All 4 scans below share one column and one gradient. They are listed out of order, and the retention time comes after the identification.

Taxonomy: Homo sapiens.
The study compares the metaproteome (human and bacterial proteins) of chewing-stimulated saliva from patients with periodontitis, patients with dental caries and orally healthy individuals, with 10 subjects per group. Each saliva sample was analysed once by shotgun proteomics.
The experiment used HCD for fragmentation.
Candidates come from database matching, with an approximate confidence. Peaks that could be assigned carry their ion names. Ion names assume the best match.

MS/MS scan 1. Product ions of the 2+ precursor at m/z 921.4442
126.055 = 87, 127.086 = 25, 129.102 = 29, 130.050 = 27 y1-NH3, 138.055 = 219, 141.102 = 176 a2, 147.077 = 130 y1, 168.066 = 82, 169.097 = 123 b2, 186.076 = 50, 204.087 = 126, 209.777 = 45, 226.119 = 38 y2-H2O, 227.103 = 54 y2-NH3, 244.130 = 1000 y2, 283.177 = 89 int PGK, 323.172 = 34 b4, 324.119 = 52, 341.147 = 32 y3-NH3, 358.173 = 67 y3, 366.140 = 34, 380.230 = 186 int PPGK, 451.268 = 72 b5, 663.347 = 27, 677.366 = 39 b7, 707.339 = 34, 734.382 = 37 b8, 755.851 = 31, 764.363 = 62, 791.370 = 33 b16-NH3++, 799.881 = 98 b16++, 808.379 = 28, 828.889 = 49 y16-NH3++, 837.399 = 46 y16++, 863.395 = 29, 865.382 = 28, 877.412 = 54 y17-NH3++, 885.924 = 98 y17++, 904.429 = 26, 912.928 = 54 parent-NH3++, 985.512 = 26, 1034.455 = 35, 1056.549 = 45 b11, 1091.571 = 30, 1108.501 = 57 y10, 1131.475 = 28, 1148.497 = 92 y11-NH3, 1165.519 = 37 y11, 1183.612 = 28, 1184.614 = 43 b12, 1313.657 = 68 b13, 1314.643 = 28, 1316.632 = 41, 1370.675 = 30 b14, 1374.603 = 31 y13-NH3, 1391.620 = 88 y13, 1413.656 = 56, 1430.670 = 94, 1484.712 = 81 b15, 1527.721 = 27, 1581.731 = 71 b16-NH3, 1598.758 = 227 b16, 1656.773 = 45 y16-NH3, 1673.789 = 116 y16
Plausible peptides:
* APPGKPQ(+0.98)GPPQQEGNNPQ (0.99)
tR = 40.0 min

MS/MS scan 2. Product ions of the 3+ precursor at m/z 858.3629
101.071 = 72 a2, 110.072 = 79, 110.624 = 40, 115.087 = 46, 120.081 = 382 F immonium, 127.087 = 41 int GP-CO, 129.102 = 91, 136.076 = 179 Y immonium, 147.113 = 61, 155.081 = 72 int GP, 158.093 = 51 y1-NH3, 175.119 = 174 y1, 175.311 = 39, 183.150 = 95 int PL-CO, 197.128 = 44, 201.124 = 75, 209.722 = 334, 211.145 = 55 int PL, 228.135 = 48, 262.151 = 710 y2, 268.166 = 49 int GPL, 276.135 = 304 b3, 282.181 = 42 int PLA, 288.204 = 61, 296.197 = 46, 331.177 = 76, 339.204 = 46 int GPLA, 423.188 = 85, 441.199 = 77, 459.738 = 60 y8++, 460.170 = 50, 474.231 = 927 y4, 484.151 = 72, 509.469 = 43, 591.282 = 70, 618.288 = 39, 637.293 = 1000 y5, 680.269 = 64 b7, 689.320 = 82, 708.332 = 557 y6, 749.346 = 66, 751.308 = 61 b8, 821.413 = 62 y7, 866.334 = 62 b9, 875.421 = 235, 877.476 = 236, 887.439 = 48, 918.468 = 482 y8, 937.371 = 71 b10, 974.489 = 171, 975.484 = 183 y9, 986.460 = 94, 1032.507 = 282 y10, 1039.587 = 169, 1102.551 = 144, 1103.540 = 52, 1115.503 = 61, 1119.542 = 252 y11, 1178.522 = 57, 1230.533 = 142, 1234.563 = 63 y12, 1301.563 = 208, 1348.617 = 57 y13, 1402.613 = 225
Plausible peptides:
* AGFMSGEADAC(+57.02)QNDSGGPLAYPDSR (0.99)
tR = 108.8 min

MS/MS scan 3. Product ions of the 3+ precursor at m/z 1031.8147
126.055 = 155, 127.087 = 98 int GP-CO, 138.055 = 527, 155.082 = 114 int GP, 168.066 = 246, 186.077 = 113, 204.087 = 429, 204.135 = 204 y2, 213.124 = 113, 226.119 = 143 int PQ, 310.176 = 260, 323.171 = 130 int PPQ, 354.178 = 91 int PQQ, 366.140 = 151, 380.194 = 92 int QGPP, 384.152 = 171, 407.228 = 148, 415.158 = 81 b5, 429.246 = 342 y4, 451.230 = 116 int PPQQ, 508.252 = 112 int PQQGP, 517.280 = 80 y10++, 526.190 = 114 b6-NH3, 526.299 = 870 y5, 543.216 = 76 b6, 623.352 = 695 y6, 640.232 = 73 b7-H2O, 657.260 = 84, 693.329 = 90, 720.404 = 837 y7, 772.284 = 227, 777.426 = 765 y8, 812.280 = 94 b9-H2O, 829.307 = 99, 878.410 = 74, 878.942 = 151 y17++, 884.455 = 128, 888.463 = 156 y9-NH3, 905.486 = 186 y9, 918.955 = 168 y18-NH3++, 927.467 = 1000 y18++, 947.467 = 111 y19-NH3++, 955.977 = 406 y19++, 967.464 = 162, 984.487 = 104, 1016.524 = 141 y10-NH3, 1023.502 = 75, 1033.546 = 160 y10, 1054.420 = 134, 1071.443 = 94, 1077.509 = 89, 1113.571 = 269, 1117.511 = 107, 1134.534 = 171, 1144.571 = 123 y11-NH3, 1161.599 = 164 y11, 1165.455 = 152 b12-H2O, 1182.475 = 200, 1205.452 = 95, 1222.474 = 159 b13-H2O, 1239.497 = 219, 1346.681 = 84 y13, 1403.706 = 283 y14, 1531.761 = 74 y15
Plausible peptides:
* AGDGNQDDGPQQGPPQQGGQQQQGPPPPQGK (0.90)
tR = 45.6 min

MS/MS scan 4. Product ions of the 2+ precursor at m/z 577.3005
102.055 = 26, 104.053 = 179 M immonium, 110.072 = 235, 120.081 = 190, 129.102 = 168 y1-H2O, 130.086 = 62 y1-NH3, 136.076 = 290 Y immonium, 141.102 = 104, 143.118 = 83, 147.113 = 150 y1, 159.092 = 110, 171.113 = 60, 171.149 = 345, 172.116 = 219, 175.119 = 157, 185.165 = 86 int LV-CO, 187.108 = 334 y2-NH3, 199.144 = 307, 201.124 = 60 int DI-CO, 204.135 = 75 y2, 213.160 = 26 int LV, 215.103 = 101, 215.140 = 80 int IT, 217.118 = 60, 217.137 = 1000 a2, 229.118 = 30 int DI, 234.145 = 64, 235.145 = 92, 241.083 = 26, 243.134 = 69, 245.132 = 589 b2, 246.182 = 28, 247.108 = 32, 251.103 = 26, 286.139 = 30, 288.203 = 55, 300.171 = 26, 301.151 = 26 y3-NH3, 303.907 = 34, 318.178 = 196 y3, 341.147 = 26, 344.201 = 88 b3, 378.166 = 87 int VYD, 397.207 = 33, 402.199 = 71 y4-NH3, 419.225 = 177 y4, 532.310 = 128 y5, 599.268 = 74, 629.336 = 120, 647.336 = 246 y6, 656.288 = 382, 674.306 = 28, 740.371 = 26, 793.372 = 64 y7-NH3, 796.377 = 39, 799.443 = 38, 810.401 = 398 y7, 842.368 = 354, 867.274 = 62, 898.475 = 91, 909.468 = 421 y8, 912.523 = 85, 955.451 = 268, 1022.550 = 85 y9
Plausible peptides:
* MLVYDITNGK (0.99)
tR = 99.4 min